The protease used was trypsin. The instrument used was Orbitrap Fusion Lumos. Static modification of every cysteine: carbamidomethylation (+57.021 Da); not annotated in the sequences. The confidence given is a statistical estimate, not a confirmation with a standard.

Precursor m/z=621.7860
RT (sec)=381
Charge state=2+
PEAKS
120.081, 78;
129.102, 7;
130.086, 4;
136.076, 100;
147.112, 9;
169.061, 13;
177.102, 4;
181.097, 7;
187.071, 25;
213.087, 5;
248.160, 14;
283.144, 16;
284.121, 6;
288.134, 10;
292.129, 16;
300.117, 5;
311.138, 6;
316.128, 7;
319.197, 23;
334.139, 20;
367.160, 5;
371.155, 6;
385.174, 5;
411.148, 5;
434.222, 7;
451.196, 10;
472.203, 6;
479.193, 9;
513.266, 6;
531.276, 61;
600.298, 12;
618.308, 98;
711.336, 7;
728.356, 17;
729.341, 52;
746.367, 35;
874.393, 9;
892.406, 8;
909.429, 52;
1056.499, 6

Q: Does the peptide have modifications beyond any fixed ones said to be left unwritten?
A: None to report.

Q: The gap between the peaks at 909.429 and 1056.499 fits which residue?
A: The gap comes to 147.070. The residue that fits is phenylalanine (F), residue mass 147.068.

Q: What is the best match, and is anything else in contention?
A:
1. EGFYQSPDATK (99%)

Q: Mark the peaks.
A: immonium F at 120.081, y(1)-H2O at 129.102, y(1)-NH3 at 130.086, immonium Y at 136.076, y(1) at 147.112, b(2)-H2O at 169.061, b(2) at 187.071, int(PD) at 213.087, y(2) at 248.160, int(FY-CO) at 283.144, int(PDA) at 284.121, int(YQ) at 292.129, int(SPD) at 300.117, int(FY) at 311.138, b(3)-H2O at 316.128, y(3) at 319.197, b(3) at 334.139, int(SPDA) at 371.155, int(PDAT) at 385.174, y(4) at 434.222, b(4)-H2O at 479.193, y(5)-H2O at 513.266, y(5) at 531.276, y(6)-H2O at 600.298, y(6) at 618.308, y(7)-H2O at 728.356, y(7)-NH3 at 729.341, y(7) at 746.367, y(8)-NH3 at 892.406, y(8) at 909.429, y(9) at 1056.499